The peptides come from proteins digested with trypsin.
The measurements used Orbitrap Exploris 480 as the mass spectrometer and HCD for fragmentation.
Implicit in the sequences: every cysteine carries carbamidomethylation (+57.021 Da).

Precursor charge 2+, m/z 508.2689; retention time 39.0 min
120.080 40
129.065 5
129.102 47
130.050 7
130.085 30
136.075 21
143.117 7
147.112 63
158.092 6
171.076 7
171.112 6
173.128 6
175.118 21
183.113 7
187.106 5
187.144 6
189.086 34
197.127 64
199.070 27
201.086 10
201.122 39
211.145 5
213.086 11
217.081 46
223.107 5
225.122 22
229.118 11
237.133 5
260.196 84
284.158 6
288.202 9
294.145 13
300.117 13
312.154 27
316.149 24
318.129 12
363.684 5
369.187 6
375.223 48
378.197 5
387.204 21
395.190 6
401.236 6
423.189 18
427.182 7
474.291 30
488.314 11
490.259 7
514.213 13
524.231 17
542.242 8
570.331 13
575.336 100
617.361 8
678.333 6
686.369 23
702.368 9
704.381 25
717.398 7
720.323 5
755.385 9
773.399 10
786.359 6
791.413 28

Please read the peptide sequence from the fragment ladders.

A neutral mass of 1014.523 Da follows from the precursor at m/z 508.2689 with charge 2+.

y series, read from the C-terminus, starting from water plus a proton (19.018):
y1 147.112: +128.094 = K
y2 260.196: +113.084 = L/I
y3 375.223: +115.027 = D
y4 474.291: +99.068 = V
y5 575.336: +101.045 = T
y6 704.381: +129.045 = E
y7 791.413: +87.032 = S
The last y ion falls 224.12 short of MH+, which corresponds to a gap, left open

For the b series, read from the N-terminus and start from a proton (1.007):
b ion 225.122: +224.115 = a gap, left open
b ion 312.154: +87.032 = S
b ion 542.242: +230.088 = perhaps E + T (order unknown)

Sequence with mass gaps: [224.115 Da]SETVDLK. Mass does not tell L from I, so L stands for either.

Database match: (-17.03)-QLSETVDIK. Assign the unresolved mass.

224.115 Da is (-17.03)-QL, whose residues add up to 224.116.
Total: 1014.523 Da calculated, 1014.523 Da from the precursor.

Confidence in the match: secure
Explained peaks: y(1)-H2O 129.102; y(1)-NH3 130.085; y(1) 147.112; int LS-CO 173.128; int LS-H2O 183.113; int SE-CO 189.086; a(2) 197.127; int SE-H2O 199.070; int LS 201.122; int SE 217.081; b(2) 225.122; int DI 229.118; y(2) 260.196; a(3) 284.158; b(3)-H2O 294.145; int SET-H2O 300.117; b(3) 312.154; int TVD 316.149; int SET 318.129; y(3) 375.223; y(7)-H2O++ 387.204; b(4)-H2O 423.189; y(4) 474.291; b(5)-H2O 524.231; b(5) 542.242; y(5) 575.336; y(6)-H2O 686.369; y(6) 704.381; y(7)-H2O 773.399; y(7) 791.413